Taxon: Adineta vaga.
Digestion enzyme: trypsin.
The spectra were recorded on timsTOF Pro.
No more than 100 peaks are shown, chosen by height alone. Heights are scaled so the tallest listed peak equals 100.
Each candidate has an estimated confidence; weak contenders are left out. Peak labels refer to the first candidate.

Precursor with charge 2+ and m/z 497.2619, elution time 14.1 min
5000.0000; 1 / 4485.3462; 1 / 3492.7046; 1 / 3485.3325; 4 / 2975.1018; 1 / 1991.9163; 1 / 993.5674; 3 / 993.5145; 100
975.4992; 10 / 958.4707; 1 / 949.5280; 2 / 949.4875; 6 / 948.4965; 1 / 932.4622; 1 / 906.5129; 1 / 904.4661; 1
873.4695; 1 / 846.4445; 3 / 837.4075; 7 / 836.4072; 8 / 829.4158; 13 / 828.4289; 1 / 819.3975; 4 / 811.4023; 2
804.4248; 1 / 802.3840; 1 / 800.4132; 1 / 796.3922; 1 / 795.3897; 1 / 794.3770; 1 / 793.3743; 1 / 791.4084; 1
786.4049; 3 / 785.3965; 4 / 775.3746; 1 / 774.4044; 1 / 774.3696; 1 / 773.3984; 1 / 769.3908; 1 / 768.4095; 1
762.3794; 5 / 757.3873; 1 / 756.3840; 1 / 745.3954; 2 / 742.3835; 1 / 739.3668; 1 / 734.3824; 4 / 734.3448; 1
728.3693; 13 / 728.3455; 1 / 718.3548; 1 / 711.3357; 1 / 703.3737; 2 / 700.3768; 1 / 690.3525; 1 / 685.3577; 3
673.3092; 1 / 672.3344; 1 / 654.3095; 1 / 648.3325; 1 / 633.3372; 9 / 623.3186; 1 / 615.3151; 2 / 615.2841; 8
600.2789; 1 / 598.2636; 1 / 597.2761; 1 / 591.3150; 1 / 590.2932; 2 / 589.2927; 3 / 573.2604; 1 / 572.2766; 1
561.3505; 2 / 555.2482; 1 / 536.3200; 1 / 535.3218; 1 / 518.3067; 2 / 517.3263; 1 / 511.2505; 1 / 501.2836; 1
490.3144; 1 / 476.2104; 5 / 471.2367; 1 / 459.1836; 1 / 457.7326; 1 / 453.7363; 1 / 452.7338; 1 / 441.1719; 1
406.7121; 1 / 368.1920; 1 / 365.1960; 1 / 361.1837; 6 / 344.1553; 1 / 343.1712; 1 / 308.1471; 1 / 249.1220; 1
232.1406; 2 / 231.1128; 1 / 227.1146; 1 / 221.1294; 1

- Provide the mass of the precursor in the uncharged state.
  The value is 992.509 Da, the product of (m/z − 1.00728) and 2.

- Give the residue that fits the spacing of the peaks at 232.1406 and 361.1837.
  A difference of 129.0431 is observed; it matches glutamate (E), residue mass 129.0426.

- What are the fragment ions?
  232.1406 (y2 +GR), 361.1837 (y3 +E), 476.2104 (y4 +D), 745.3954 (y6 +LR), 846.4445 (y7 +T), 249.1220 (b2 +FT), 518.3067 (b4 +LR), 633.3372 (b5 +D), 762.3794 (b6 +E), 819.3975 (b7 +G), 343.1712 (y3-H2O), 344.1553 (y3-NH3), 459.1836 (y4-NH3), 615.2841 (y5-NH3), 308.1471 (y5-NH3^2), 728.3693 (y6-NH3), 828.4289 (y7-H2O), 829.4158 (y7-NH3), 231.1128 (b2-H2O), 501.2836 (b4-NH3), 221.1294 (a2), 490.3144 (a4), 734.3824 (a6), 791.4084 (a7), 993.5145 (prec)

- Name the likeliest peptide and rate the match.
    FTLRDEGR	0.99

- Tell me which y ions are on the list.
  y2, y3, y4, y6 and y7.